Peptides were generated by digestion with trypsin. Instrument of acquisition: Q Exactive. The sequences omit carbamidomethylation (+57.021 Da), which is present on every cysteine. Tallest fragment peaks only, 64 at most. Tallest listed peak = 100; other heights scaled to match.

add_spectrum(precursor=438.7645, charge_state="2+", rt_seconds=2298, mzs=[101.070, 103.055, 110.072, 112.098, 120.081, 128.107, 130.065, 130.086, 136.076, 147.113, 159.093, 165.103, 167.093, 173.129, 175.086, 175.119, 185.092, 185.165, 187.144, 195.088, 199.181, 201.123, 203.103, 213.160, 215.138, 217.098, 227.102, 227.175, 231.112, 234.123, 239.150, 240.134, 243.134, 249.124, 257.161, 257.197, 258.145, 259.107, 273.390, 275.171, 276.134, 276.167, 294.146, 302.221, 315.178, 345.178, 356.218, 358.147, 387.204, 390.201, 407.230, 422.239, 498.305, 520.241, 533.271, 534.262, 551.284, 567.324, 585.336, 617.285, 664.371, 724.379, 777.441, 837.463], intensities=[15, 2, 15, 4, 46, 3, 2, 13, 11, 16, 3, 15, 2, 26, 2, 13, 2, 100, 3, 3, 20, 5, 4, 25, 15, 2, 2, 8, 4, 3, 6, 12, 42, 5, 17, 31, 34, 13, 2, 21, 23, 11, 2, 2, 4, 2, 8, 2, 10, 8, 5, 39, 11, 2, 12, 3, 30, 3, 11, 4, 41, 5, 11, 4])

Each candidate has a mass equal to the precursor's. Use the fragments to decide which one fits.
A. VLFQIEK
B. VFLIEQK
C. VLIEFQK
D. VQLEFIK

Option C.

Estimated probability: 99%
Interpreted peaks:
ion	m/z
imm Q	101.070
imm F	120.081
y1-NH3	130.086
y1	147.113
a2	185.165
LI-CO internal	199.181
b2	213.160
IE-CO internal	215.138
LI internal	227.175
IE internal	243.134
y2-H2O	257.161
y2-NH3	258.145
y2	275.171
FQ internal	276.134
LIE internal	356.218
IEF internal	390.201
y3	422.239
y4-H2O	533.271
y4-NH3	534.262
y4	551.284
y5	664.371
y6	777.441